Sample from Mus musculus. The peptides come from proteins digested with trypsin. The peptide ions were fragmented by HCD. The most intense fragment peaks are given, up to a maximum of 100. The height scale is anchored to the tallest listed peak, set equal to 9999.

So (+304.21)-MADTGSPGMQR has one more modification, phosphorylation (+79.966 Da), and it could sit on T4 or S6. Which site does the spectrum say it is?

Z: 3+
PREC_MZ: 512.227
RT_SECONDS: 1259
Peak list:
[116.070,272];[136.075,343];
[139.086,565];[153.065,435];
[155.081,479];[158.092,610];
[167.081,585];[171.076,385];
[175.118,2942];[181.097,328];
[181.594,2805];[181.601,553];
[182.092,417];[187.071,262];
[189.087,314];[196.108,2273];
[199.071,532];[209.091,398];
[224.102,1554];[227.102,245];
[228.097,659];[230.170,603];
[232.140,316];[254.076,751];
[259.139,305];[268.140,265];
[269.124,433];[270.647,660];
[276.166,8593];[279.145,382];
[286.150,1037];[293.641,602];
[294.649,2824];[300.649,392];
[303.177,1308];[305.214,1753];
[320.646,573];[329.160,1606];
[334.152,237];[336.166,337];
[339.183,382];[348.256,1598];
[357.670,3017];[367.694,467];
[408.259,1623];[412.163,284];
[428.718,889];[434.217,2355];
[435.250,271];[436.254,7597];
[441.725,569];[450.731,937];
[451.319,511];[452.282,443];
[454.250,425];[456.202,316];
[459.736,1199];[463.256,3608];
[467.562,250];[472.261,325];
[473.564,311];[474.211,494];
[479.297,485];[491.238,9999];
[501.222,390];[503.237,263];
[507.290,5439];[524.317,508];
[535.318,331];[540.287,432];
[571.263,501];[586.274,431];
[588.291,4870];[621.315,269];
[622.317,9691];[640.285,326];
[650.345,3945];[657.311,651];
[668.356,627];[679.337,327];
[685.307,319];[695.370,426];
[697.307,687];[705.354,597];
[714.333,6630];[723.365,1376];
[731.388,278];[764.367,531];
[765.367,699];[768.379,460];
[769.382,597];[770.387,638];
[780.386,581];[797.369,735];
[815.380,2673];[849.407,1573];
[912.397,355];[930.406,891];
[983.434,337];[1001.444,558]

Agreement with b4 at 723.365 and b5 at 780.386 is found for S6 but not for T4. The site is S6, and the peptide is written (+304.21)-MADTGS(+79.97)PGMQR.

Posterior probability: 99%
Ion assignments: 155.081: int PG; 158.092: y1-NH3; 175.118: y1; 187.071: int AD; 286.150: y2-NH3; 294.649: y5²⁺; 303.177: y2; 305.214: intact tag; 329.160: y6-H3PO4²⁺; 357.670: y7-H3PO4²⁺; 408.259: a1; 434.217: y3; 436.254: b1; 474.211: y4-NH3; 479.297: a2; 491.238: y4; 501.222: y10-H3PO4²⁺; 507.290: b2; 571.263: y5-NH3; 588.291: y5; 622.317: b3; 657.311: y6-H3PO4; 695.370: a4; 705.354: b4-H2O; 714.333: y7-H3PO4; 723.365: b4; 780.386: b5; 815.380: y8-H3PO4; 849.407: b6-H3PO4; 930.406: y9-H3PO4; 1001.444: y10-H3PO4